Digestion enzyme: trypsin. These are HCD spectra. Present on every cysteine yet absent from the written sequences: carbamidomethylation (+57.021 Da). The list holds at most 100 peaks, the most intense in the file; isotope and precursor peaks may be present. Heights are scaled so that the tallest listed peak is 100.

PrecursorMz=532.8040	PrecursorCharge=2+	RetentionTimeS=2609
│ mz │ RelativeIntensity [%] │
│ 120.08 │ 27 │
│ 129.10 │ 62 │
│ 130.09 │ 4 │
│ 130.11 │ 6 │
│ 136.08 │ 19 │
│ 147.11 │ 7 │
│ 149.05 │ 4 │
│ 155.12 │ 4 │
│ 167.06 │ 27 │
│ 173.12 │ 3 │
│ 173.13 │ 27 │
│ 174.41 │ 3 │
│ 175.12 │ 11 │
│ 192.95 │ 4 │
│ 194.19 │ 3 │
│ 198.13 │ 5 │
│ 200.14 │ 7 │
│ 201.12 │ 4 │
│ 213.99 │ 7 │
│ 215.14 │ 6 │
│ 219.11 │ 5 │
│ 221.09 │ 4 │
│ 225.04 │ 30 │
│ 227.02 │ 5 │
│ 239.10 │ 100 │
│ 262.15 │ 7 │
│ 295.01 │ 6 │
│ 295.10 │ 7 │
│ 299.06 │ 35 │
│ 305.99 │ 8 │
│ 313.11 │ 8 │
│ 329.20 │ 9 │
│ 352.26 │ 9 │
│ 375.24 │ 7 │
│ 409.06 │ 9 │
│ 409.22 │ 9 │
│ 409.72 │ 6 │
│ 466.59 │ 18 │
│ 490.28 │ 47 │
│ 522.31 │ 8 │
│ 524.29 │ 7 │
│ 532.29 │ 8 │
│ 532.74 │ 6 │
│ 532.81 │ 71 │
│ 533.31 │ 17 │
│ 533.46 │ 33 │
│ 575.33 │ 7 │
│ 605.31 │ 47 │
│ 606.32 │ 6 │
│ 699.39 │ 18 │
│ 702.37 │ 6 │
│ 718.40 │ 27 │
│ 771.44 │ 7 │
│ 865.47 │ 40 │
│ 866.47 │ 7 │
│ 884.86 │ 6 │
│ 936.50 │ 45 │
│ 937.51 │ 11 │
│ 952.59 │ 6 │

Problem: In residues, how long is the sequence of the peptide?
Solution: It has 9 residues.

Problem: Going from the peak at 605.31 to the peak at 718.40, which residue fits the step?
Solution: Taking the difference yields 113.09, in agreement with leucine or isoleucine (L/I), residue mass 113.08.

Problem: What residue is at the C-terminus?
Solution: It is arginine (R).

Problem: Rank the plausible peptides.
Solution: KAFLN[+0.9840]AIMR
Match confidence: 99%
Runners-up: n/a

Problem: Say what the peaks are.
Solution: imm F 120.08, y_1 175.12, b_2 200.14, b_3-H2O 329.20, y_4 490.28, precursor-NH3++ 524.29, precursor++ 532.81, precursor++ M+1 533.31, b_5 575.33, y_5 605.31, y_5 M+1 606.32, y_6 718.40, y_7 865.47, y_7 M+1 866.47, y_8 936.50, y_8 M+1 937.51

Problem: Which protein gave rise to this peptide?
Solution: Chromodomain-helicase-DNA-binding protein 5 (CHD5, Q8TDI0), residues 1430 to 1438 (other genes whose proteins hold it: 1).

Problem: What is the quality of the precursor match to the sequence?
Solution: +8.1 ppm, based on a calculated m/z of 532.7997.

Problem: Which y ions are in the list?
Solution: y1, y4, y5, y6, y7 and y8.

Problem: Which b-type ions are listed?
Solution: b2 and b5.